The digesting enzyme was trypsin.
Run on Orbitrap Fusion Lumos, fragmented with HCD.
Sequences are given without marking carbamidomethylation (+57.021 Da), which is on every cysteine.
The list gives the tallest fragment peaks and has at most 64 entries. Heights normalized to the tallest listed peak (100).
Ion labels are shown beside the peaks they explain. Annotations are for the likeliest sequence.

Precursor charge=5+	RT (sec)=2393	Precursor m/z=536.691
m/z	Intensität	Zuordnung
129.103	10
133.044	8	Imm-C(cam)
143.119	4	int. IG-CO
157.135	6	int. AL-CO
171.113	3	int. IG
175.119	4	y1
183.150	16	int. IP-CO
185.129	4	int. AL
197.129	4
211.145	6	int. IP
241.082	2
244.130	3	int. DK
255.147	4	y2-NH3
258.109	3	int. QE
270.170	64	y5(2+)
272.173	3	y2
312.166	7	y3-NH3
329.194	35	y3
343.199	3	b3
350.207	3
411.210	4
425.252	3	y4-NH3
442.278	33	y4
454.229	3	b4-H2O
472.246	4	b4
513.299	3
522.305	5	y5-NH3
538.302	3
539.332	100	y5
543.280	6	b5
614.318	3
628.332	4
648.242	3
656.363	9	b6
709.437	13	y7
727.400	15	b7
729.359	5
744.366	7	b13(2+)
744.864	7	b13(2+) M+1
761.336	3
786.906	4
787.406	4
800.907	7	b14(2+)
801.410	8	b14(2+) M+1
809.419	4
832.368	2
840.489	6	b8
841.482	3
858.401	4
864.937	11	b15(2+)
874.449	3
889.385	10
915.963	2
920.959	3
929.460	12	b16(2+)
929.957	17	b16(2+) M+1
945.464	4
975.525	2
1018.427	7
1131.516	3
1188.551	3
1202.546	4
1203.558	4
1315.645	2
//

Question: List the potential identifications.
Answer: VDKEALALCTDRDLQEIGIPLGPR - 99%

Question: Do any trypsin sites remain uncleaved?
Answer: Missed cleavages: 2; C-terminal to K3 and R12.

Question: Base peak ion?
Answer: m/z 539.332 corresponds to y5, i.e. the last 5 residues (PLGPR), charge 1+.

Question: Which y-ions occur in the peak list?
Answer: y1, y2, y3, y4, y5 and y7.

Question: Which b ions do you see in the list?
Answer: b3, b4, b5, b6, b7, b8, b13, b14, b15 and b16.